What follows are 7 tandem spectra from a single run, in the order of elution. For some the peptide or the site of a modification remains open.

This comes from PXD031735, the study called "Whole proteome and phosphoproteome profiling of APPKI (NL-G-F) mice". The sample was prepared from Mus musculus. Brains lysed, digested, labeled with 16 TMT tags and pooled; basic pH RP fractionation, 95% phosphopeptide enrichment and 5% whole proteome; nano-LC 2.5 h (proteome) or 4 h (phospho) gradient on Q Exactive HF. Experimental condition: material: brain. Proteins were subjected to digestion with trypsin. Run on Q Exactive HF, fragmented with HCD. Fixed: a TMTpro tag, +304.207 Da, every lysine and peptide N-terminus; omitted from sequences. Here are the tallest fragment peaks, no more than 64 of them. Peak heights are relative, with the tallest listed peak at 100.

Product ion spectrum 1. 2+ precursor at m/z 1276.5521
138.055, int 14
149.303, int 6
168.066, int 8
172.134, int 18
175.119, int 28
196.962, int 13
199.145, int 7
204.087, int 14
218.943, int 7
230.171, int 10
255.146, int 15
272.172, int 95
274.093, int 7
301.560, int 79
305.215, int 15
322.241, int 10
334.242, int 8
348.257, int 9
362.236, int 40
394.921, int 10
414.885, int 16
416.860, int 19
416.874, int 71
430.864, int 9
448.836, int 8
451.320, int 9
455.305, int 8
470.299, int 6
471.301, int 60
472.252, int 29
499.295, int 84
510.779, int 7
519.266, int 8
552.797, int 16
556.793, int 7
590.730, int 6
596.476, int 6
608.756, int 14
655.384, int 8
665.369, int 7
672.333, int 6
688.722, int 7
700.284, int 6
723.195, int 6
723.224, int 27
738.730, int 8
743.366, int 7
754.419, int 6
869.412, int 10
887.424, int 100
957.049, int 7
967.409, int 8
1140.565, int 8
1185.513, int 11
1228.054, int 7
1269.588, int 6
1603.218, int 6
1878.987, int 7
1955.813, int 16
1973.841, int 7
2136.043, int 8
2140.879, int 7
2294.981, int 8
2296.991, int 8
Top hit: GHPSAGAEEEGGS(+79.97)DGSAAEAEPR
Probability correct: 95%
Calculated mass: 2551.0785 Da
Fragment ions:
m/z 175.119: y1
m/z 272.172: y2
m/z 472.252: y4
m/z 672.333: y6
m/z 743.366: y7
m/z 887.424: y9
m/z 362.236: b1
m/z 499.295: b2
m/z 754.419: b5
m/z 1140.565: b9
m/z 255.146: y2-NH3
m/z 869.412: y9-H2O
m/z 1185.513: y13-H3PO4
m/z 1955.813: y21-H3PO4
m/z 665.369: b4-H2O
m/z 334.242: a1
m/z 471.301: a2
m/z 305.215: cleaved tag

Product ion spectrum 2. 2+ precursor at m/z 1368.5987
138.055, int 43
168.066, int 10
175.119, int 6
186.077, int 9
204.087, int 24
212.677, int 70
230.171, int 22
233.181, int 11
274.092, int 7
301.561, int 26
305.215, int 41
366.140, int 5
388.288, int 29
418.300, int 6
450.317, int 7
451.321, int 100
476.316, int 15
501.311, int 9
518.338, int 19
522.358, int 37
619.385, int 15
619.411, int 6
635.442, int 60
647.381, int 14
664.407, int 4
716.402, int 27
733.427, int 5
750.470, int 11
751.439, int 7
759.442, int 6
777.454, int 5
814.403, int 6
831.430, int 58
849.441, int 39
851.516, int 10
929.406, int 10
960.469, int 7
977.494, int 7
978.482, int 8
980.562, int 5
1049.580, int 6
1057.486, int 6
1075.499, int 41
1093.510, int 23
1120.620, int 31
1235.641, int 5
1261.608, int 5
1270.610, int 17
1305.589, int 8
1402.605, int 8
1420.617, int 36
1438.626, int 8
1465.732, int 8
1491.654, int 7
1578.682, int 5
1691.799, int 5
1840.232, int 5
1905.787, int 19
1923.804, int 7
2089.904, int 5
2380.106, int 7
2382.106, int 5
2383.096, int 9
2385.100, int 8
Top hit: GRESDEDT(+79.97)EDAS(+79.97)ETDLAK
Probability correct: 90%
Competing matches: GRES(+79.97)DEDTEDAS(+79.97)ETDLAK - 10%
The fragments leave the site open.
Calculated mass: 2735.1709 Da
Fragment ions under the best match:
m/z 451.321: y1
m/z 522.358: y2
m/z 635.442: y3
m/z 750.470: y4
m/z 851.516: y5
m/z 980.562: y6
m/z 518.338: b2
m/z 647.381: b3
m/z 849.441: b5
m/z 978.482: b6
m/z 1093.510: b7
m/z 1049.580: y7-H3PO4
m/z 1120.620: y8-H3PO4
m/z 1235.641: y9-H3PO4
m/z 501.311: b2-NH3
m/z 716.402: b4-H2O
m/z 831.430: b5-H2O
m/z 960.469: b6-H2O
m/z 1075.499: b7-H2O
m/z 1305.589: b9-H3PO4
m/z 1420.617: b10-H3PO4
m/z 1491.654: b11-H3PO4
m/z 619.385: a3
m/z 305.215: cleaved tag

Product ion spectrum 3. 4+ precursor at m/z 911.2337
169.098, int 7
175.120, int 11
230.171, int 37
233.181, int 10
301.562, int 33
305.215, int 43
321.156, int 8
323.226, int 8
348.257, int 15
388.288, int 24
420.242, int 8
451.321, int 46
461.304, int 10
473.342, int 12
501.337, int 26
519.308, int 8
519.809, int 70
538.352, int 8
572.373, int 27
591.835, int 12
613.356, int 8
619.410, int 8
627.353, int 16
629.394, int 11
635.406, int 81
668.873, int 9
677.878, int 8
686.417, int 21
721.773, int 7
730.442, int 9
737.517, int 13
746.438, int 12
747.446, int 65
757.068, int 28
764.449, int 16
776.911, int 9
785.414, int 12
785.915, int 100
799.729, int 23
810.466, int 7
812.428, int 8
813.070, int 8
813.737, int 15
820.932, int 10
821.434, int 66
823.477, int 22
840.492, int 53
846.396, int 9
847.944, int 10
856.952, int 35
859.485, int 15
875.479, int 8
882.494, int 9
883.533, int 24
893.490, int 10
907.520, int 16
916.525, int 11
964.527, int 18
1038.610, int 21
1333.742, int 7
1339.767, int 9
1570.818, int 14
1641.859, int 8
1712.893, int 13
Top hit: KEGDGSATTDAAPATS(+79.97)PKAEEPSK
Probability correct: 85%
Competing matches: KEGDGSATTDAAPAT(+79.97)SPKAEEPSK - 10%
The fragments leave the site open.
Calculated mass: 3640.8979 Da
Fragment ions under the best match:
m/z 451.321: y1
m/z 538.352: y2
m/z 635.406: y3
m/z 764.449: y4
m/z 893.490: y5
m/z 964.527: y6
m/z 747.446: y8^2+
m/z 737.517: b1
m/z 1038.610: b4
m/z 519.809: b4^2+
m/z 591.835: b6^2+
m/z 627.353: b7^2+
m/z 677.878: b8^2+
m/z 1570.818: b10
m/z 785.915: b10^2+
m/z 1641.859: b11
m/z 821.434: b11^2+
m/z 1712.893: b12
m/z 856.952: b12^2+
m/z 746.438: y4-H2O
m/z 875.479: y5-H2O
m/z 916.525: y12-H3PO4^2+
m/z 668.873: b8-H2O^2+
m/z 776.911: b10-H2O^2+
m/z 812.428: b11-H2O^2+
m/z 847.944: b12-H2O^2+
m/z 169.098: internal AP
m/z 730.442: internal PKAE
m/z 859.485: internal PKAEE
m/z 305.215: cleaved tag

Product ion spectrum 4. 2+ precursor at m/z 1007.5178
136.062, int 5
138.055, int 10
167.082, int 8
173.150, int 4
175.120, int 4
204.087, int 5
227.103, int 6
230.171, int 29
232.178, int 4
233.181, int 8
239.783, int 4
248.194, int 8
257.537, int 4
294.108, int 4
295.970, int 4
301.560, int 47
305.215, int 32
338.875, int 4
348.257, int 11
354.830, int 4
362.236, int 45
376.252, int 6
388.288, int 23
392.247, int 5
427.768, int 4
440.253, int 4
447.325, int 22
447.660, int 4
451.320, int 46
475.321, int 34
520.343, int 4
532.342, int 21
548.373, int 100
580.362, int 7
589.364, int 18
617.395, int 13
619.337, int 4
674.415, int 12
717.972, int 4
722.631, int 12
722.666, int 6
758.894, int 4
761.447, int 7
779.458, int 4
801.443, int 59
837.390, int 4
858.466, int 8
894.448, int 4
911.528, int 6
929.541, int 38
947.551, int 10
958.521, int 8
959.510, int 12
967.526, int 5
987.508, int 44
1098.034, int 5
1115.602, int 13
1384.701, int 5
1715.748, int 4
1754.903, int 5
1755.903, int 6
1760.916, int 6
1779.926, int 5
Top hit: GLGGPDGEPASGS(+79.97)PK
Probability correct: 90%
Calculated mass: 2013.0065 Da
Fragment ions:
m/z 451.320: y1
m/z 548.373: y2
m/z 362.236: b1
m/z 475.321: b2
m/z 532.342: b3
m/z 589.364: b4
m/z 801.443: b6
m/z 858.466: b7
m/z 987.508: b8
m/z 617.395: y3-H3PO4
m/z 674.415: y4-H3PO4
m/z 761.447: y5-H3PO4
m/z 929.541: y7-H3PO4
m/z 1115.602: y9-H3PO4
m/z 1384.701: y12-H3PO4
m/z 447.325: a2
m/z 959.510: a8
m/z 958.521: precursor-H3PO4^2+
m/z 227.103: internal EP
m/z 305.215: cleaved tag

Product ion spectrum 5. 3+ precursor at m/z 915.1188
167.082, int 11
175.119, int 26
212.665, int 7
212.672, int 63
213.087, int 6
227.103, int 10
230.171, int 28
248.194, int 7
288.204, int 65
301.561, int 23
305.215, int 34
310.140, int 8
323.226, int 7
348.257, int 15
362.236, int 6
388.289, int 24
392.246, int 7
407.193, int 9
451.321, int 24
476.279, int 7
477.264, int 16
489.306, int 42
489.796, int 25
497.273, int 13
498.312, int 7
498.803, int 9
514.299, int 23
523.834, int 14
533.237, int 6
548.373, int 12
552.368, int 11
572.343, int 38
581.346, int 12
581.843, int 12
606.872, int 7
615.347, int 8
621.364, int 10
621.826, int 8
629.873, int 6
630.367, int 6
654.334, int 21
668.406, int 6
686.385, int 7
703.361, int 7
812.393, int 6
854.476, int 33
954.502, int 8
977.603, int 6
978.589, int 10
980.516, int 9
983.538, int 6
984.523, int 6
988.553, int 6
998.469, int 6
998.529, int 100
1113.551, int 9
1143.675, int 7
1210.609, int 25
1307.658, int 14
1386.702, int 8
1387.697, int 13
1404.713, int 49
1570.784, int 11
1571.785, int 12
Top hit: GNKS(+79.97)PS(+79.97)PPPDGSPAATPEIR
Probability correct: 99%
Calculated mass: 2742.3276 Da
Fragment ions:
m/z 175.119: y1
m/z 288.204: y2
m/z 514.299: y4
m/z 615.347: y5
m/z 686.385: y6
m/z 854.476: y8
m/z 998.529: y10
m/z 1113.551: y11
m/z 1210.609: y12
m/z 1307.658: y13
m/z 654.334: y13^2+
m/z 1404.713: y14
m/z 362.236: b1
m/z 476.279: b2
m/z 497.273: y4-NH3
m/z 980.516: y10-H2O
m/z 1386.702: y14-H2O
m/z 1387.697: y14-NH3
m/z 1570.784: y16-H3PO4
m/z 977.603: b4-H3PO4
m/z 489.306: b4-H3PO4^2+
m/z 213.087: internal PD
m/z 227.103: internal PE
m/z 310.140: internal PPD
m/z 407.193: internal PPPD
m/z 305.215: cleaved tag
m/z 1571.785: y16-H3PO4 M+1

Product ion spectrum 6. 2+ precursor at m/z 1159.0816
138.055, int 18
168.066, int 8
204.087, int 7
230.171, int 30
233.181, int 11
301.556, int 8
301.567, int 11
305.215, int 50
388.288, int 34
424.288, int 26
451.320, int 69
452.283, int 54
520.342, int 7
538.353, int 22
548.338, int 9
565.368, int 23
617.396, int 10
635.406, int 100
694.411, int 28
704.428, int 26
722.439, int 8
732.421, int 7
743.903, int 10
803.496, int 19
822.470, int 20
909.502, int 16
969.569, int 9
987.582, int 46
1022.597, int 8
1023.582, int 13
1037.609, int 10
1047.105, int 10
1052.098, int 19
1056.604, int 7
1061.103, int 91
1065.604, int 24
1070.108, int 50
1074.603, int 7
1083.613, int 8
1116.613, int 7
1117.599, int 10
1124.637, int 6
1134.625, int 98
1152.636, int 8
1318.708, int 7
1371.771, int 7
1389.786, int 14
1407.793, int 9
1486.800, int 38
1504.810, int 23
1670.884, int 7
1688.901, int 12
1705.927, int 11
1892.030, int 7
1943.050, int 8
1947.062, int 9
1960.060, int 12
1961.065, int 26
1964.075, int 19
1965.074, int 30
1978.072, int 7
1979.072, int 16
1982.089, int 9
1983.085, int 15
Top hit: FLEQSRS(+79.97)PSVS(+79.97)PSK
Probability correct: 55%
Competing matches: FLEQSRSPS(+79.97)VS(+79.97)PSK - 40%
The fragments leave the site open.
Fragment ions under the best match:
m/z 451.320: y1
m/z 538.353: y2
m/z 635.406: y3
m/z 452.283: b1
m/z 565.368: b2
m/z 694.411: b3
m/z 822.470: b4
m/z 909.502: b5
m/z 1065.604: b6
m/z 520.342: y2-H2O
m/z 617.396: y3-H2O
m/z 704.428: y4-H3PO4
m/z 803.496: y5-H3PO4
m/z 987.582: y7-H3PO4
m/z 1134.625: b7-H3PO4
m/z 1318.708: b9-H3PO4
m/z 424.288: a1
m/z 1037.609: a6
m/z 305.215: cleaved tag

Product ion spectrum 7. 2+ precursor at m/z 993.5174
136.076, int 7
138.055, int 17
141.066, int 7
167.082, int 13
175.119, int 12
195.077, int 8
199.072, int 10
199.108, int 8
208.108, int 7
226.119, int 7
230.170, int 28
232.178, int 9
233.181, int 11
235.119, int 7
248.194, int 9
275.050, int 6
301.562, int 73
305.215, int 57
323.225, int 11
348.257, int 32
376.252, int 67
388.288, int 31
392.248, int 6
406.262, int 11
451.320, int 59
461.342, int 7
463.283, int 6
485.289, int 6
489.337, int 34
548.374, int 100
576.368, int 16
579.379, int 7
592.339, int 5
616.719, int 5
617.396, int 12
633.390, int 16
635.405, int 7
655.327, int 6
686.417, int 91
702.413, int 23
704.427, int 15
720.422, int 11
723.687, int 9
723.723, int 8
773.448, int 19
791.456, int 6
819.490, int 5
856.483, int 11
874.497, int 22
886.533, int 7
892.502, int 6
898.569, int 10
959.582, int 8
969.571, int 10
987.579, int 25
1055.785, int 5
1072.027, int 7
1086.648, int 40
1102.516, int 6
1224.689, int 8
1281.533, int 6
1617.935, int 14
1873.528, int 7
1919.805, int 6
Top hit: ALSGSAT(+79.97)LVS(+79.97)SPK
Probability correct: 60%
Competing matches: ALSGSAT(+79.97)LVSS(+79.97)PK - 35%
The fragments leave the site open.
Fragment ions under the best match:
m/z 451.320: y1
m/z 548.374: y2
m/z 635.405: y3
m/z 376.252: b1
m/z 489.337: b2
m/z 576.368: b3
m/z 633.390: b4
m/z 720.422: b5
m/z 791.456: b6
m/z 617.396: y3-H2O
m/z 704.427: y4-H3PO4
m/z 702.413: b5-H2O
m/z 773.448: b6-H2O
m/z 874.497: b7-H3PO4
m/z 987.579: b8-H3PO4
m/z 1086.648: b9-H3PO4
m/z 348.257: a1
m/z 461.342: a2
m/z 305.215: cleaved tag